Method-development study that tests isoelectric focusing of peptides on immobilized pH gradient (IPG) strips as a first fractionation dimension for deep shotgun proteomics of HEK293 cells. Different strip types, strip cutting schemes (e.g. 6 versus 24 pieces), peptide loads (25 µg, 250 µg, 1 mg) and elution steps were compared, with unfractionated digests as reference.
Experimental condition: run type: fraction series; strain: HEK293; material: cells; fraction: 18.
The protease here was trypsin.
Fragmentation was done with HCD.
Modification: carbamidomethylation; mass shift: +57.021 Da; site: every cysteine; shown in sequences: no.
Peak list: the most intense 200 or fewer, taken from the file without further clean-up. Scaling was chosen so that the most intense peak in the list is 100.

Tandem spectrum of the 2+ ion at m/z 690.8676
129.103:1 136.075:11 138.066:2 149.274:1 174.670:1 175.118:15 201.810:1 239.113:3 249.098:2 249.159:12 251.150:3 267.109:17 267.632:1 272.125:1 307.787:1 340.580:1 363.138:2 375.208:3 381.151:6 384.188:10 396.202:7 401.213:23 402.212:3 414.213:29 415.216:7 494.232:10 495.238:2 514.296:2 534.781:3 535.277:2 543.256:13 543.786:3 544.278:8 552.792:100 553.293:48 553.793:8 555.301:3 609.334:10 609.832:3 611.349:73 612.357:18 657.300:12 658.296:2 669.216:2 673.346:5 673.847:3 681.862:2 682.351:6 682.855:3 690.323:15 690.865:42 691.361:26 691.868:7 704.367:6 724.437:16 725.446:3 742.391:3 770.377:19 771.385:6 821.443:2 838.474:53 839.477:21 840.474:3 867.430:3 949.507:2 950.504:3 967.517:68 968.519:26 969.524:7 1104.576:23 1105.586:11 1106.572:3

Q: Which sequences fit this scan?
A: YLHENLPIPQ[Deamidated]R [secure]

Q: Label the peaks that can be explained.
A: y1 (175.12), y3 (401.21), y4 (514.30), y5 (611.35), y6 (724.44), y7 (838.47), y8 (967.52), y9 (1104.58), y9²⁺ (552.79), y10²⁺ (609.33), b3 (414.21), b4 (543.26), b5 (657.30), b6 (770.38), b7 (867.43), y3-NH3 (384.19), y7-NH3 (821.44), y8-H2O (949.51), y9-H2O²⁺ (543.79), y9-NH3²⁺ (544.28), b3-H2O (396.20), a2 (249.16), a6 (742.39), prec-H2O²⁺ (681.86), prec-NH3²⁺ (682.35), prec²⁺ (690.87), internal-HE-CO (239.11), internal-HE-H2O (249.10), internal-LH (251.15), internal-HE (267.11), internal-HEN-H2O (363.14), internal-HEN (381.15), internal-LHEN (494.23), immonium Y (136.08), y3 isotope (402.21), b3 isotope (415.22), internal-LHEN isotope (495.24), y9²⁺ isotope (553.29), y9²⁺ 2nd isotope (553.79), y10²⁺ isotope (609.83), y5 isotope (612.36), prec-NH3²⁺ isotope (682.86), prec²⁺ isotope (691.36), prec²⁺ 2nd isotope (691.87), y6 isotope (725.45), b6 isotope (771.39), y7 isotope (839.48), y7 2nd isotope (840.47), y8-H2O isotope (950.50), y8 isotope (968.52), y8 2nd isotope (969.52), y9 isotope (1105.59)

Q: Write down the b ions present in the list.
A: b3, b4, b5, b6 and b7.

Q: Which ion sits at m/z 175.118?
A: Identity of m/z 175.118: y1 - the last residue (R), charge 1+.

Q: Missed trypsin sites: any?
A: None.

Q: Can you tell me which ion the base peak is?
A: m/z: 552.792 | Ion: y9²⁺ | Description: the last 9 residues (HENLPIPQR), charge 2+